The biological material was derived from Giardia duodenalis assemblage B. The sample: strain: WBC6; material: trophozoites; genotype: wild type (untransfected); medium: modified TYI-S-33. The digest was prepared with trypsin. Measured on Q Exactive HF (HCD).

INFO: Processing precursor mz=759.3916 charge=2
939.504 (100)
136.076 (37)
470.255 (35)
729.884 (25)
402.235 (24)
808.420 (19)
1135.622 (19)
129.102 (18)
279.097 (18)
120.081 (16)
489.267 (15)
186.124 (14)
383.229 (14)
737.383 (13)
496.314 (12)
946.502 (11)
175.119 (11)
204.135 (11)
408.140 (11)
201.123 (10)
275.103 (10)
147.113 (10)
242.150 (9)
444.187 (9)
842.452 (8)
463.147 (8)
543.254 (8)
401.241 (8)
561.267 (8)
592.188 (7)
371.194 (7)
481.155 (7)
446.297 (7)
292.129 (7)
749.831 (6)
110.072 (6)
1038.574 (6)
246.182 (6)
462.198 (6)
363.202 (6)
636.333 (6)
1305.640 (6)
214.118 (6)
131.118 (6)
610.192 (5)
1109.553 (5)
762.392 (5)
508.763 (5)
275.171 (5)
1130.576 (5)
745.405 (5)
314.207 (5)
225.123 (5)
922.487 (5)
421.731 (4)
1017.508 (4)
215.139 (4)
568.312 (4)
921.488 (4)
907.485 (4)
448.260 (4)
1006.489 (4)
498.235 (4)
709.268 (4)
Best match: SGFSTVPPGPYPVGR (fairly confident, 90%)
Calculated monoisotopic mass: 1516.7674 Da; Matched intensity: 36%; Bond coverage: 6 of 14; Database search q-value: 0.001; Order not fixed by the main ion series: S1-F3, S4-T5, G9-G14
Identified fragments: 175.119 y_1, 745.405 y_7, 842.452 y_8, 421.731 y_8++, 939.504 y_9, 470.255 y_9++, 1038.574 y_10, 292.129 b_3, 922.487 y_9-NH3, 462.198 b_5-H2O, 561.267 b_6-H2O, 120.081 imm. F, 136.076 imm. Y